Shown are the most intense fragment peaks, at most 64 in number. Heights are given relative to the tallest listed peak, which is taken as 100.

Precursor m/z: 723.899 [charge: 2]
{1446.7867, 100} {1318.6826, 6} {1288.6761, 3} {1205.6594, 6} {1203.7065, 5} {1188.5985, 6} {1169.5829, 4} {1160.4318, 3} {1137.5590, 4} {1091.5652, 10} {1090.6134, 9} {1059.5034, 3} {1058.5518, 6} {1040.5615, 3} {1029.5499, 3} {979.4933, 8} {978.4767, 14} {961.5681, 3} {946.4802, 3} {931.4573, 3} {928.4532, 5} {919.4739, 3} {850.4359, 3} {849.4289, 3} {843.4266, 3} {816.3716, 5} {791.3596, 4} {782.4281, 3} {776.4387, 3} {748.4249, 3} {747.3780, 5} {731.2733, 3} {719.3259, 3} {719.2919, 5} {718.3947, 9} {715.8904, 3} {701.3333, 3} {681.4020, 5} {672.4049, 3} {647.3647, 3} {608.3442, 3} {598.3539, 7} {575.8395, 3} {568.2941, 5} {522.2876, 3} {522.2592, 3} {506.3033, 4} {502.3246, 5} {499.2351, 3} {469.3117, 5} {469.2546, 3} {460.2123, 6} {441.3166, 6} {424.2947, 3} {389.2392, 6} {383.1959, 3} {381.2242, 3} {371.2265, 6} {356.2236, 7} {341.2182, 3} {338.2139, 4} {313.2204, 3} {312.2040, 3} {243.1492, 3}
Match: KNLIEMSELEIK - 99%
Modifications: none
Elemental formula: C63H111N15O21S
Calculated monoisotopic mass: 1445.7800 Da
Intensity explained: 56%
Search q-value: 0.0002
Source protein: Sorting nexin-5 (SNX5, Q9Y5X3)
Location: 374-385
Species: Homo sapiens
Residues the ladder does not order: S7-E8, E10-K12
Matched peaks:
mz,ion
1446.7867,p
978.4767,y8
1091.5652,y9
718.3947,y6
598.3539,b5
356.2236,b3
1318.6826,y11
371.2265,y3-H2O
441.3166,a4
1058.5518,b9
389.2392,y3
928.4532,b8-NH3
469.3117,b4
502.3246,y4
338.2139,b3-H2O
1169.5829,b10-H2O
243.1492,b2
341.2182,internal NLI
850.4359,y7 isotope
849.4289,y7

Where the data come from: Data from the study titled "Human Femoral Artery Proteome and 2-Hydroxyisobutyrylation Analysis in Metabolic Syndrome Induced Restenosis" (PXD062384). Organism: Homo sapiens. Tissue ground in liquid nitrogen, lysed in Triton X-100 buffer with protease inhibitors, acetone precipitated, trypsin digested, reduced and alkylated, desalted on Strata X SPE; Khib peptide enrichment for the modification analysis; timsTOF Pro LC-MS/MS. Digestion enzyme: trypsin. Instrument = timsTOF Pro. The software merged each recognised isotope cluster into one peak at charge 1.